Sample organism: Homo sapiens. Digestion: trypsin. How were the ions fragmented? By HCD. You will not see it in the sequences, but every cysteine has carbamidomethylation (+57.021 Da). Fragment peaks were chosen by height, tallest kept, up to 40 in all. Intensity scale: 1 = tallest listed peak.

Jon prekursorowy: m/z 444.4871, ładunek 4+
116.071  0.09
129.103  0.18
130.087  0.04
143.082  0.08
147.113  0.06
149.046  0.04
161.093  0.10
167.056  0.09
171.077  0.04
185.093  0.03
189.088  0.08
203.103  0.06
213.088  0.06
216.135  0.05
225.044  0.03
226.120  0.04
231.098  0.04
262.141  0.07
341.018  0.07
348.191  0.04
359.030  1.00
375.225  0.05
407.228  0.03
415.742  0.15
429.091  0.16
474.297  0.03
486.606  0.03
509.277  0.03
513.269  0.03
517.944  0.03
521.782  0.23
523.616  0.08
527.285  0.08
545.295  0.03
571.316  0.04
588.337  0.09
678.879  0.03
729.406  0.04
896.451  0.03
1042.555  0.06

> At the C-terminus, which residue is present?
Lysine (K).

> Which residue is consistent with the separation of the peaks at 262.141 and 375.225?
Gap 113.084: leucine or isoleucine (L/I), residue mass 113.084.

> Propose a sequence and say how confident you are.
STETSKVPDNKNVLDK, near certain, 99%

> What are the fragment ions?
129.103 = y1-H2O, 130.087 = y1-NH3, 147.113 = y1, 161.093 = a2, 171.077 = b2-H2O, 189.088 = b2, 262.141 = y2, 348.191 = y9³⁺, 375.225 = y3, 407.228 = y7-NH3²⁺, 415.742 = y7²⁺, 474.297 = y4, 486.606 = y13³⁺, 513.269 = y9-NH3²⁺, 521.782 = y9²⁺, 571.316 = y10²⁺, 588.337 = y5, 678.879 = y12²⁺, 729.406 = y13²⁺, 1042.555 = y9

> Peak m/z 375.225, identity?
Ion: y3. m/z: 375.225. Corresponds to the last 3 residues (LDK), charge 1+.